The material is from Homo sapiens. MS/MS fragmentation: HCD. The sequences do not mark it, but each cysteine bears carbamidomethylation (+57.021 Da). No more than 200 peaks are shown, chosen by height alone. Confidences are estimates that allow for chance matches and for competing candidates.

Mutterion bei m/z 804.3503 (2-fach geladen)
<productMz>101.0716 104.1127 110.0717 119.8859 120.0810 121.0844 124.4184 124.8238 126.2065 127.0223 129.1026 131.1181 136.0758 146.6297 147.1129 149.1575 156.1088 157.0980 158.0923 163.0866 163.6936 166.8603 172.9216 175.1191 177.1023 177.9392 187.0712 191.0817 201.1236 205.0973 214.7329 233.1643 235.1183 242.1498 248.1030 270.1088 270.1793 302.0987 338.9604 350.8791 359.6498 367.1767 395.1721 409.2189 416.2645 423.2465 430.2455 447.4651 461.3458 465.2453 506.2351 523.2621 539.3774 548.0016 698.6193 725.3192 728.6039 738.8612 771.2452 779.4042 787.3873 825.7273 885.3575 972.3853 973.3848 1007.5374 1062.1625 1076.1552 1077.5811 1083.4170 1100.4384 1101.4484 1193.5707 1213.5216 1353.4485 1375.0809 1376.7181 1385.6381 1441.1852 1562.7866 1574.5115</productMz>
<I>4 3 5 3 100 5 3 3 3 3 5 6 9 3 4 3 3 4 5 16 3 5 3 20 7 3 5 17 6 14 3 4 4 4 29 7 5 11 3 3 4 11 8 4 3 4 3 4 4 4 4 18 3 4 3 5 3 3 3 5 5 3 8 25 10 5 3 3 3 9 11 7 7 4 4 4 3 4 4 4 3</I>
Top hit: [Carbamyl]-FGFLQSCSDNSFR
Estimated confidence: confident
PTMs: carbamylation on the N-terminus
Monoisotopic mass: 1606.6834 Da
Explained intensity: 60%
Backbone bonds with an ion: 10 of 12
Protein's organism: Homo sapiens
Precursor neutral mass: 1606.686 Da
Fragment assignments:
101.0716 immonium Q
120.0810 immonium F
121.0844 immonium F 13C
158.0923 y1-NH3
163.0866 a1
175.1191 y1
177.1023 int GF-CO
191.0817 b1
205.0973 int GF
242.1498 int LQ
248.1030 b2
367.1767 a3
395.1721 b3
409.2189 y3
506.2351 y4-NH3
523.2621 y4
725.3192 y6
885.3575 y7
972.3853 y8
973.3848 y8 13C
1083.4170 y9-NH3
1100.4384 y9
1101.4484 y9 13C
1213.5216 y10